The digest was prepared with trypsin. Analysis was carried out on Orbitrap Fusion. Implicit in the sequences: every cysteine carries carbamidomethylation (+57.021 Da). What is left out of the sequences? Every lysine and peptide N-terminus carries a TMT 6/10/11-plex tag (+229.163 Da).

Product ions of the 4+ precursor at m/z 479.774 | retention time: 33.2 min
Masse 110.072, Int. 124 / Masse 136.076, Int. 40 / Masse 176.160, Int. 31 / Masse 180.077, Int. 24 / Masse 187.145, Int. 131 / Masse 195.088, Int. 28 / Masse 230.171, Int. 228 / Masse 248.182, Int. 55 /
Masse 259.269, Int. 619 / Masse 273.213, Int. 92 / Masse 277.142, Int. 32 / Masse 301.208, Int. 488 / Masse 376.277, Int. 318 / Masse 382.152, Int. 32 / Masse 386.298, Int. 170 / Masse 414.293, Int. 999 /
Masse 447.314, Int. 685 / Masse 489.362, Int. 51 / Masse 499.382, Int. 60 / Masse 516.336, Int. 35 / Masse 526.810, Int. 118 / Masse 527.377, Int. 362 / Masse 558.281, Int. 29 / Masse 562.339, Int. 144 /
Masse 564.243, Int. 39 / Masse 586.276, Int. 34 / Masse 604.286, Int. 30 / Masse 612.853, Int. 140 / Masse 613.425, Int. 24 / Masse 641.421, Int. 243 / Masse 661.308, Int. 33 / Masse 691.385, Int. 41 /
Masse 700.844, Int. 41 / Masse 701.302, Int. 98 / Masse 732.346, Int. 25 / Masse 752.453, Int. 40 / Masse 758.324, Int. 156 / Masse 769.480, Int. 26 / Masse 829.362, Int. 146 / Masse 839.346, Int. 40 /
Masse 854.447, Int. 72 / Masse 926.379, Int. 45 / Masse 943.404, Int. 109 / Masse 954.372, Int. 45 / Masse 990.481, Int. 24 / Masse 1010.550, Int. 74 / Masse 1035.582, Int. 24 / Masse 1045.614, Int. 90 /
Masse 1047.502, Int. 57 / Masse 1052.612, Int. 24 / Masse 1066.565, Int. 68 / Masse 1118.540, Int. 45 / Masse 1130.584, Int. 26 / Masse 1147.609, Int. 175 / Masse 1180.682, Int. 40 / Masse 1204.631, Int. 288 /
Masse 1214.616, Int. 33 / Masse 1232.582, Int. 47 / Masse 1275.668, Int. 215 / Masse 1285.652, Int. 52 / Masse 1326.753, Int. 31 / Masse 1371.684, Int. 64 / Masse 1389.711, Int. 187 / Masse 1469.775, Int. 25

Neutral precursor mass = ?
Evaluating 4 × (m/z − 1.00728) gives 1915.067 Da.

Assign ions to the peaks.
376.28 y1 +K, 447.31 y2 +A, 562.34 y3 +N[+0.9840], 691.39 y4 +E, 854.45 y5 +Y, 1010.55 y6 +R, 1147.61 y7 +H, 1204.63 y8 +G, 1275.67 y9 +A, 1389.71 y10 +N, 301.21 b1 +A, 414.29 b2 +L, 527.38 b3 +I, 641.42 b4 +N, 769.48 b6 +AG, 1469.78 b11, 1130.58 y7-NH3, 752.45 b6-NH3, 1045.61 b8-NH3, 273.21 a1, 386.30 a2, 499.38 a3, 613.43 a4, 195.09 int. GH, 564.24 int. RYEN[+0.9840], 586.28 int. HRYE, 110.07 imm H, 136.08 imm Y, 230.17 intact tag

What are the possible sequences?
  ALINAGHRYEN[+0.9840]AK - confident